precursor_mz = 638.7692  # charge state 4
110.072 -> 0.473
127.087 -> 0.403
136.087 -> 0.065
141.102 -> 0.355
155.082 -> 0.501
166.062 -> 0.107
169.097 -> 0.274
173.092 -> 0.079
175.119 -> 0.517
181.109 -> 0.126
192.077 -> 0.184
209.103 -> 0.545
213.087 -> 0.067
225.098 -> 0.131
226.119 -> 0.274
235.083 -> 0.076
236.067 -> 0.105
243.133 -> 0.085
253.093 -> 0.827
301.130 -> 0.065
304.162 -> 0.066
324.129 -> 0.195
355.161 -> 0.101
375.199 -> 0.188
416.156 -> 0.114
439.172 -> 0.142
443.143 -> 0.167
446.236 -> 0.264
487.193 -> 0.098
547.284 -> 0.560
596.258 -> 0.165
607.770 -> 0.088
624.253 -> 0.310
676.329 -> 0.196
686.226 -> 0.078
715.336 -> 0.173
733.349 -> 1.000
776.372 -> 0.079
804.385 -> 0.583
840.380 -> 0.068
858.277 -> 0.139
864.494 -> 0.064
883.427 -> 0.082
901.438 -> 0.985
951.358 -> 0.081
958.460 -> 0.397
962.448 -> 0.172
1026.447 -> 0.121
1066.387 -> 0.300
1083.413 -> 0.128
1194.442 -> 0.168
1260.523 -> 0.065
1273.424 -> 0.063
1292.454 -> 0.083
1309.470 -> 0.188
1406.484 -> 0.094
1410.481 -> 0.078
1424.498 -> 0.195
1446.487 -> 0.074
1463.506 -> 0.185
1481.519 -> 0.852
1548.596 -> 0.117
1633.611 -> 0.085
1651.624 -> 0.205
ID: AHDYHPDDDQDDGLGPAGETAAER (confidence 0.99)
PTMs: none; Formula: C104H150N32O44; Precursor error: -0.3 ppm; Bond coverage: 20 of 23; Stretches of unproven order: A1-H2, P6-D8
Marked peaks: y(7) at 733.349 | y(9) at 901.438 | b(13) at 1481.519 | internal-HD at 253.093 | y(8) at 804.385 | y(5) at 547.284 | b(2) at 209.103 | y(1) at 175.119 | internal-GP at 155.082 | imm H at 110.072 | internal-GP-28 at 127.087 | y(10) at 958.460 | internal-PA-28 at 141.102 | b(5) at 624.253 | b(9) at 1066.387 | internal-GPA at 226.119 | internal-PA at 169.097 | y(4) at 446.236 | b(15) at 1651.624 | y(6) at 676.329 | b(3) at 324.129 | b(12) at 1424.498 | y(3) at 375.199 | b(11) at 1309.470 | b(13)-18 at 1463.506 | y(7)-18 at 715.336 | b(10) at 1194.442 | internal-PDDD at 443.143 | a(5) at 596.258 | internal-HD-28 at 225.098 | a(2) at 181.109 | internal-HDY at 416.156 | internal-PAGE at 355.161 | b(4) at 487.193 | b(12)-18 at 1406.484 | b(15)-18 at 1633.611 | b(11)-17 at 1292.454 | y(9)-18 at 883.427 | b(8) at 951.358 | internal-TA at 173.092 | internal-PDDDQD at 686.226 | internal-PD at 213.087 | y(2) at 304.162 | internal-YH at 301.130

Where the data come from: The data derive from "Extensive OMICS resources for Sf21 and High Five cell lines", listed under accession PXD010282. Species listed for the study: Spodoptera frugiperda and Trichoplusia ni. Experimental condition: strain: Sf21; material: cells; extract: tryptic peptides, high pH reversed-phase prefractionated; method: MaxQuant Andromeda peak list, HCD FTMS. Protease used: trypsin. Fragment peaks have been charge-reduced to 1+ wherever their charge could be determined.